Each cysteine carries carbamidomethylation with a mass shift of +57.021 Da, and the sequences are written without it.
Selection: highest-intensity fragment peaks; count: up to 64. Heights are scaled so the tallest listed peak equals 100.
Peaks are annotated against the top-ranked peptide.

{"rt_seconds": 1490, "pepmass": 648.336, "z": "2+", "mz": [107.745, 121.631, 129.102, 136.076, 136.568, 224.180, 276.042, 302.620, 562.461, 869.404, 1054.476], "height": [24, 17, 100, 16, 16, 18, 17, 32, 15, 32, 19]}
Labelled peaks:
869.404: y7
1054.476: y9
129.102: y1-H2O
224.180: b2-H2O
136.076: immonium Y
Proposed peptides:
- KIANPAYFEDK (confidence 0.60)

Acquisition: Sampled organism(s): Aspergillus brasiliensis CBS 101740. Sample conditions: strain: CBS 101740; material: conidia; treatment: untreated control; dose: 0 J/cm2. The digesting enzyme was trypsin. The spectra were recorded on Q Exactive HF.